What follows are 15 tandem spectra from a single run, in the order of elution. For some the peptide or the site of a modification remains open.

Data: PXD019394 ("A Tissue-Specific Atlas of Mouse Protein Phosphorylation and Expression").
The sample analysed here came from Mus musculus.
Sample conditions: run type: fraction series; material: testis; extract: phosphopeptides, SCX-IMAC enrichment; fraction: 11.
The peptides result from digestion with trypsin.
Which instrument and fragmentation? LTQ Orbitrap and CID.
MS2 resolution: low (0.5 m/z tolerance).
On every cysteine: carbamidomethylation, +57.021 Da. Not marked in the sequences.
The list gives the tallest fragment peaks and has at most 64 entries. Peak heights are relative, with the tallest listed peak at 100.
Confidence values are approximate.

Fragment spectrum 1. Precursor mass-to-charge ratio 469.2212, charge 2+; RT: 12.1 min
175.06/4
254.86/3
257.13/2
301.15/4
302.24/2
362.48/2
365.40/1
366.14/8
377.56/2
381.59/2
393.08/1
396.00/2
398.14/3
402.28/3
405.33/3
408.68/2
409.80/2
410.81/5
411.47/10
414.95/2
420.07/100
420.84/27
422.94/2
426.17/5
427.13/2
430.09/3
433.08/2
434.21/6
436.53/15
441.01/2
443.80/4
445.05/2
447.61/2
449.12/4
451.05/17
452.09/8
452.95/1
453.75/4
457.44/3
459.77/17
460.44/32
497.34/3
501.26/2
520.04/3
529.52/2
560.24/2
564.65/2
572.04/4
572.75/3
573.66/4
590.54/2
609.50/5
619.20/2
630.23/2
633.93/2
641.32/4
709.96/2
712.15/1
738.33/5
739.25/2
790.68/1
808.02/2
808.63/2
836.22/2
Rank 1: no confident match

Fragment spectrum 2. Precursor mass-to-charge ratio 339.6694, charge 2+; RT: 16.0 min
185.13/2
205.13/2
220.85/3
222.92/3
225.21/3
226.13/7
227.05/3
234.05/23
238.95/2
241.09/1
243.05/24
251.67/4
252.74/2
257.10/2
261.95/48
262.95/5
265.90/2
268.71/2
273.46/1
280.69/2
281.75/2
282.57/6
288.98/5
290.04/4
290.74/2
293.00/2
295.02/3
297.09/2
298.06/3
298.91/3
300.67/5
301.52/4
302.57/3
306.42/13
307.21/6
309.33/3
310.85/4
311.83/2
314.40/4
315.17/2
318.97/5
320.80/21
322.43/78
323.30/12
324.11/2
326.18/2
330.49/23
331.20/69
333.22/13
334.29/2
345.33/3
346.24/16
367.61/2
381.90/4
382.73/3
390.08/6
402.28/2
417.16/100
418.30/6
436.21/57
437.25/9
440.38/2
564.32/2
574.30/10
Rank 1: none found

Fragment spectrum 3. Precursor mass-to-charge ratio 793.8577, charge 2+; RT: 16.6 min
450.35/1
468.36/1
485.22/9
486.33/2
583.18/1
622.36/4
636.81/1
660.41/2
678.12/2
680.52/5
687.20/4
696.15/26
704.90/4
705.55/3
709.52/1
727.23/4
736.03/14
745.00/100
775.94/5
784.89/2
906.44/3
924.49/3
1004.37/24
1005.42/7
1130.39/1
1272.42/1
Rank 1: VKSST(+79.97)PPRQS(+79.97)PSR
Estimated confidence: 50%
Competing matches: VKSS(+79.97)TPPRQS(+79.97)PSR, probability 25%; VKSST(+79.97)PPRQSPS(+79.97)R, probability 5%
Assignments (best match): 1004.37 [y8] | 583.18 [b5] | 906.44 [y8-H3PO4] | 485.22 [b5-H3PO4] | 1130.39 [b10-H3PO4] | 745.00 [precursor-H3PO4++] | 486.33 [b5-H3PO4 M+1] | 1005.42 [y8 M+1]

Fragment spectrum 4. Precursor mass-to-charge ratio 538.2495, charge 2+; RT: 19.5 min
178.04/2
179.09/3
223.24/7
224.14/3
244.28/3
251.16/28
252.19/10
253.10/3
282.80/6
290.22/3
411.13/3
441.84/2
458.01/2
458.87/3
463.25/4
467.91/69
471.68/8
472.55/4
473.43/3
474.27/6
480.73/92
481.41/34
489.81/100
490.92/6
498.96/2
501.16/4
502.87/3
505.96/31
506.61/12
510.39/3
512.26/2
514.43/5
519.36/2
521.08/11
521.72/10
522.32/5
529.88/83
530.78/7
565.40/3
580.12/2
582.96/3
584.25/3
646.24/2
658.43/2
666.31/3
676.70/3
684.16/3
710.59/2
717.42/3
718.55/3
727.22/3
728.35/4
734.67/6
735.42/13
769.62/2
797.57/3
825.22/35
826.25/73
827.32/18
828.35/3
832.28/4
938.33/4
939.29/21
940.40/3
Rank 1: HLGNAATS(+79.97)PK
Estimated confidence: 85%
Competing matches: HLGNAAT(+79.97)SPK, probability 5%
Mass error: -1.4 ppm
Cleavages seen: 5 of 9
From protein: Zinc finger CCCH domain-containing protein 8 (Zc3h8, Q9JJ48)
Assignments (best match): 244.28 [y2] | 411.13 [y3] | 512.26 [y4] | 825.22 [y8] | 938.33 [y9] | 251.16 [b2] | 832.28 [b8] | 290.22 [b3-H2O] | 223.24 [a2]

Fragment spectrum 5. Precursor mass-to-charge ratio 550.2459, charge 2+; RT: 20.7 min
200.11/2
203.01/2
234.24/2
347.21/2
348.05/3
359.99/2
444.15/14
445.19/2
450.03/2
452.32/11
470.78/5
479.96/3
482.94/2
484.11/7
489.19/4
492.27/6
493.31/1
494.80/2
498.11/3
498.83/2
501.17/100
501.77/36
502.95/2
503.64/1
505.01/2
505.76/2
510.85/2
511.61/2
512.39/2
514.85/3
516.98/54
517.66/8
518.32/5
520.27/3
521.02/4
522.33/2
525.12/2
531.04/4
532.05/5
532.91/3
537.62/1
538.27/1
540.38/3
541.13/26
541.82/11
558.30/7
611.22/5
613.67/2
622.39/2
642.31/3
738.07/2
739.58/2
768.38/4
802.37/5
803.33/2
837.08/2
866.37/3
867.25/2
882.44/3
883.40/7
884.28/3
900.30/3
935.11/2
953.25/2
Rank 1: AKCES(+79.97)PLSK
Estimated confidence: 98%
Mass error: -0.7 ppm
Cleavages seen: 7 of 8
From protein: X-ray repair cross-complementing protein 5 (Xrcc5, P27641)
Assignments: 347.21 [y3] | 444.15 [y4] | 611.22 [y5] | 900.30 [y7] | 359.99 [b3] | 489.19 [b4] | 866.37 [b7] | 953.25 [b8] | 642.31 [y6-H3PO4] | 802.37 [y7-H3PO4] | 558.30 [b5-H3PO4] | 768.38 [b7-H3PO4] | 501.17 [precursor-H3PO4++] | 541.13 [precursor-H2O++] | 445.19 [y4 M+1] | 803.33 [y7-H3PO4 M+1] | 867.25 [b7 M+1]

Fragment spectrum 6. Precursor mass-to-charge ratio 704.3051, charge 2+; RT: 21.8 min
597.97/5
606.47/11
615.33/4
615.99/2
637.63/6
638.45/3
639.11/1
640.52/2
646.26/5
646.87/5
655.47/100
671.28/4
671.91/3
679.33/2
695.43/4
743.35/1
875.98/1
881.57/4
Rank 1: none found

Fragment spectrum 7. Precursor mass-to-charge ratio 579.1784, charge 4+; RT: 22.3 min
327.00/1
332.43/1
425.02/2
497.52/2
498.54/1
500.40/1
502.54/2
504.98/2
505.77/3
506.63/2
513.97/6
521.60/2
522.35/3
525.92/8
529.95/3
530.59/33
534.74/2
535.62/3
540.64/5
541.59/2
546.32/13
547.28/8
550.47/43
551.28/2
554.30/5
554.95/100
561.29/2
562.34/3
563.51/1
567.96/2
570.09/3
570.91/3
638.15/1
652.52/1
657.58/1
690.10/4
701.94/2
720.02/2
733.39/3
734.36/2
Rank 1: no peptide assigned

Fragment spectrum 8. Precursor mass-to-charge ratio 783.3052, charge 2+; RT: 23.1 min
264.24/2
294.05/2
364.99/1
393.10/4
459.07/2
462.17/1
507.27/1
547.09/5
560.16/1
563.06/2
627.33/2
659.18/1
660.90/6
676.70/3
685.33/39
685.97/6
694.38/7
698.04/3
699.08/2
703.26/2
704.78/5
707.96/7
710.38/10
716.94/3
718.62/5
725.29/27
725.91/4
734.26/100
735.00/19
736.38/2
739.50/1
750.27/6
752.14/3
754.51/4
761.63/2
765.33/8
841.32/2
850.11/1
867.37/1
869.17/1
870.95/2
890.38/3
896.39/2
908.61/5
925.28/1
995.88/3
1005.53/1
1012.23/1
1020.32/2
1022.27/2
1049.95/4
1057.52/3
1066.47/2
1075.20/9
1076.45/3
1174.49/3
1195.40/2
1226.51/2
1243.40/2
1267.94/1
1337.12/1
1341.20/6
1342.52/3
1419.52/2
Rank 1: SHS(+79.97)VS(+79.97)PTYREDK
Estimated confidence: 65%
Competing matches: S(+79.97)HSVS(+79.97)PTYREDK, probability 30%
From protein: Centrosomal protein of 112 kDa (Cep112, Q5PR68)
Assignments (best match): 547.09 [y4] | 710.38 [y5] | 1075.20 [y8] | 1174.49 [y9] | 890.38 [y7-H2O] | 1057.52 [y8-H2O] | 1243.40 [y10-H3PO4] | 294.05 [b3-H3PO4] | 393.10 [b4-H3PO4] | 560.16 [b5-H3PO4] | 734.26 [precursor-H3PO4++]

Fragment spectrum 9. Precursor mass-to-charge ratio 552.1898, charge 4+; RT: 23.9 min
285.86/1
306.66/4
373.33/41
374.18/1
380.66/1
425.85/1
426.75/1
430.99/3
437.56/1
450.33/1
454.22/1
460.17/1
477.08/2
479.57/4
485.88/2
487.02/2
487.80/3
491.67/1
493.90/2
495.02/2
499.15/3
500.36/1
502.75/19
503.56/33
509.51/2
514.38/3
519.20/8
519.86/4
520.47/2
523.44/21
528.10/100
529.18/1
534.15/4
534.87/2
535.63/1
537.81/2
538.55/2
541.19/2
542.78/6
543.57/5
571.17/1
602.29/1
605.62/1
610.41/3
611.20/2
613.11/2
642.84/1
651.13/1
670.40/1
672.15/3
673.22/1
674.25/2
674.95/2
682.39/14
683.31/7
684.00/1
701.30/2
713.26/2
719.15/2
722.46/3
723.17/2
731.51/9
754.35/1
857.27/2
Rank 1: unidentified

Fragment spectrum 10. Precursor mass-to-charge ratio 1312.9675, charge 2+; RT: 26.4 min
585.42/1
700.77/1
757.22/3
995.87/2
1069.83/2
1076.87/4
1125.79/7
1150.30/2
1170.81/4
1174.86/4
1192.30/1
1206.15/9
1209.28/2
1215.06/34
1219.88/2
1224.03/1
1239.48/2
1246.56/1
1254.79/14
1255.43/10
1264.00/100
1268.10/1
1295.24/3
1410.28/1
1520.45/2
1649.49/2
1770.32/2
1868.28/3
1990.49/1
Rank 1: ADRLEGDRS(+79.97)EGS(+79.97)GQENENEDEE
Estimated confidence: 90%
Mass error: +0.7 ppm
Cleavages seen: 5 of 21
From protein: DDB1- and CUL4-associated factor 6 (Dcaf6, Q9DC22)
Assignments: 1868.28 [y15] | 757.22 [b7] | 1209.28 [b10] | 1990.49 [b17] | 1174.86 [b20++] | 1239.48 [b21++] | 1770.32 [y15-H3PO4] | 1170.81 [y20-H3PO4++] | 1520.45 [b14-H3PO4] | 1649.49 [b15-H3PO4] | 1125.79 [b20-H3PO4++] | 1264.00 [precursor-H3PO4++]

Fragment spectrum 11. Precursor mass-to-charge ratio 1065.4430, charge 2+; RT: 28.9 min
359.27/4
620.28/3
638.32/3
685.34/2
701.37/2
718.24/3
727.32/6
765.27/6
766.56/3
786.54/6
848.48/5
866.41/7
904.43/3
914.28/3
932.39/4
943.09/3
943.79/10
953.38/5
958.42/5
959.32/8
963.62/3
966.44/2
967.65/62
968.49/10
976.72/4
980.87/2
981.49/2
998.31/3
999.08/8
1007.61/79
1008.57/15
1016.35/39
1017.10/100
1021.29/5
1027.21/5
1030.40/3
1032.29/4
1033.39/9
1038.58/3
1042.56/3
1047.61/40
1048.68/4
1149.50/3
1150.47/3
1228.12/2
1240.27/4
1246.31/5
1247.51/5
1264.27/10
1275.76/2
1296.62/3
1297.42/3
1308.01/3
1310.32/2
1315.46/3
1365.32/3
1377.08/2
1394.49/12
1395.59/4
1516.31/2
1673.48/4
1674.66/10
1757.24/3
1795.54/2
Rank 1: HSLSGSS(+79.97)PGMKDTPQT(+79.97)PSR
Estimated confidence: 50%
Competing matches: HSLS(+79.97)GSSPGMKDTPQT(+79.97)PSR, probability 20%; HSLSGS(+79.97)SPGMKDTPQT(+79.97)PSR, probability 10%; HSLSGSS(+79.97)PGMKDT(+79.97)PQTPSR, probability 5%
From protein: Serine/arginine repetitive matrix protein 2 (Srrm2, Q8BTI8)
Assignments (best match): 359.27 [y3] | 765.27 [y6] | 866.41 [y7] | 1297.42 [y11] | 1394.49 [y12] | 953.38 [y17++] | 1021.29 [b10] | 1149.50 [b11] | 1264.27 [b12] | 1365.32 [b13] | 1296.62 [y12-H3PO4] | 904.43 [y17-H3PO4++] | 638.32 [b7-H3PO4] | 718.24 [b7-H2O] | 1246.31 [b12-H2O] | 1673.48 [b16-H3PO4] | 1016.35 [precursor-H3PO4++] | 1150.47 [b11 M+1] | 1395.59 [y12 M+1]

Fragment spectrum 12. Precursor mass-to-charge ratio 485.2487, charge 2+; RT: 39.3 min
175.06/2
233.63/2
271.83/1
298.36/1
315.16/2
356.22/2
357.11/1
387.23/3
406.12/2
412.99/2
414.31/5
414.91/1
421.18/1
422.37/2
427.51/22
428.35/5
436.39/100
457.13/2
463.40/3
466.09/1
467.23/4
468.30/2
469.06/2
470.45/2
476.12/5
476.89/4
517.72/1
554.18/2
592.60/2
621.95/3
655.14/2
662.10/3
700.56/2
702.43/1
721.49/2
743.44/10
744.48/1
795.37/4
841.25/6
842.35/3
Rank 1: unassigned

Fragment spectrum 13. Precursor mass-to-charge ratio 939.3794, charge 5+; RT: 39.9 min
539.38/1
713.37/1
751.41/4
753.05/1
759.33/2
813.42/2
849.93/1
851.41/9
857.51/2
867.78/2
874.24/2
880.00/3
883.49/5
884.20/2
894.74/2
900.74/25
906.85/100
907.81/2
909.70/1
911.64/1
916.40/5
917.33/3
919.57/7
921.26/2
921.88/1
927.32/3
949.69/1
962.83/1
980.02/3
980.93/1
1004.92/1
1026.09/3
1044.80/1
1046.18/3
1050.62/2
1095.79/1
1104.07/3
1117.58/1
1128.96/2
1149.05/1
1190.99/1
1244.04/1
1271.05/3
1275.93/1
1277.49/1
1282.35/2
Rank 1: unidentified

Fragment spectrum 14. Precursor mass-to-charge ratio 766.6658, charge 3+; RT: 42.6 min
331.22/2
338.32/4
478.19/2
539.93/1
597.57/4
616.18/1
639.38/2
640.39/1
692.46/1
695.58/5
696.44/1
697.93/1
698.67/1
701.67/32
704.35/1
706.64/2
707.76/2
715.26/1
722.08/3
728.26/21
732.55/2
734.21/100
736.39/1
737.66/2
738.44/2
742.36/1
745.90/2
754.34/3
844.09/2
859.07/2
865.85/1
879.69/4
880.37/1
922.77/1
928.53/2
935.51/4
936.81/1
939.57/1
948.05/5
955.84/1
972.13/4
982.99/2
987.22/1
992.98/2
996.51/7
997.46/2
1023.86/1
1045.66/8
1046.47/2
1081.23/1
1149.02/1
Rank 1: HAFSPVAS(+79.97)VES(+79.97)ASGETLHSPK
Estimated confidence: 30%
Competing matches: HAFSPVAS(+79.97)VESASGETLHS(+79.97)PK, probability 15%; HAFSPVAS(+79.97)VESASGET(+79.97)LHSPK, probability 10%; HAFSPVASVES(+79.97)ASGETLHS(+79.97)PK, probability 5%
Assignments (best match): 597.57 [y11++] | 972.13 [y18++] | 1045.66 [y19++] | 996.51 [y19-H3PO4++] | 695.58 [b14-H3PO4++] | 935.51 [b18-H3PO4++] | 734.21 [precursor-H3PO4+++]

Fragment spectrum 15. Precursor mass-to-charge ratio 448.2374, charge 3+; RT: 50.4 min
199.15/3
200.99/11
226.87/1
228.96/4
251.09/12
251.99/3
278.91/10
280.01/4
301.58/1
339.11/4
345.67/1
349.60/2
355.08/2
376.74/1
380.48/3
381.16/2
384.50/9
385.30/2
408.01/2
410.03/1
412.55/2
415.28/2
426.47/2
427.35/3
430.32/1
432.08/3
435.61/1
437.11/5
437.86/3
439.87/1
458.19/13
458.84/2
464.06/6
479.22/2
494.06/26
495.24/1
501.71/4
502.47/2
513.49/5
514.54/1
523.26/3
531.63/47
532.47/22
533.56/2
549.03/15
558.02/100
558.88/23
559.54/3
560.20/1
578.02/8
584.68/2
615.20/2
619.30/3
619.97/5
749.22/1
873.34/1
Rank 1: unidentified